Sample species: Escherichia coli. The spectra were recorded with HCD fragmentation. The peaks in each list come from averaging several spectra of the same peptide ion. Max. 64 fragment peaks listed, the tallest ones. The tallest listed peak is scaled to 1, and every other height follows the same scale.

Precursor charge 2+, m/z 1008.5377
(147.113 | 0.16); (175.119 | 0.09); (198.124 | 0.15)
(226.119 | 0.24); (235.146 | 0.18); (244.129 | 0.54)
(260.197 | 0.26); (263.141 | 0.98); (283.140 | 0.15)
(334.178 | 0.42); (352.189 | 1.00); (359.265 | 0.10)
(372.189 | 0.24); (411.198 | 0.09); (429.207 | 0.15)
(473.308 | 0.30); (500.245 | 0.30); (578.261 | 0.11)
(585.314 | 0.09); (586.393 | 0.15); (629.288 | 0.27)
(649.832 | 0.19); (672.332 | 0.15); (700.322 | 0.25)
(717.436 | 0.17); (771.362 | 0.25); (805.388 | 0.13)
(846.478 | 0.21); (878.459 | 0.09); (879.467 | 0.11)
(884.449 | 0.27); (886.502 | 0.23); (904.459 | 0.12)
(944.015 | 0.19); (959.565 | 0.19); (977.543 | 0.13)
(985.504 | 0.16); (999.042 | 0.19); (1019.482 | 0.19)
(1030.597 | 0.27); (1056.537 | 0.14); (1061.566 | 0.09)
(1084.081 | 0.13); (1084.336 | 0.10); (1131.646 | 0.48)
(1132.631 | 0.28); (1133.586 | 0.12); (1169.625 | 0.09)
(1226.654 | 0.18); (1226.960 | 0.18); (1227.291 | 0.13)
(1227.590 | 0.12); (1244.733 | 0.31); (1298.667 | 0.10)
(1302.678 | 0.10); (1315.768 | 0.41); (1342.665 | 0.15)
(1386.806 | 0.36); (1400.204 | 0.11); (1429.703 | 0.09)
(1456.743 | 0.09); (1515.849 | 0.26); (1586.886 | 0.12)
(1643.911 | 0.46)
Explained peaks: 147.113 is y1+, 260.197 is y2+, 359.265 is y3+, 372.189 is b4+, 411.198 is b5-H2O+, 429.207 is b5+, 500.245 is b6+, 585.314 is b13++, 629.288 is b7+, 649.832 is b14++, 672.332 is a8+, 700.322 is b8+, 771.362 is b9+, 884.449 is b10+, 985.504 is b11+, 1056.537 is b12+, 1132.631 is y10+, 1169.625 is b13+, 1298.667 is b14+, 1429.703 is b15+
Assignment: AGN[Deamidated]KGAEAALTALEMIN[Deamidated]VLK
How sure: firm, 99%
Modified residues: deamidation on N3 and deamidation on N17 | Theoretical neutral mass: 2015.0609 Da | Matched intensity: 26% | Protein: 6,7-dimethyl-8-ribityllumazine synthase (ribE, P61714) | Protein positions: 133-152 | Residues whose order the peaks leave open: A1-K4, I16-N17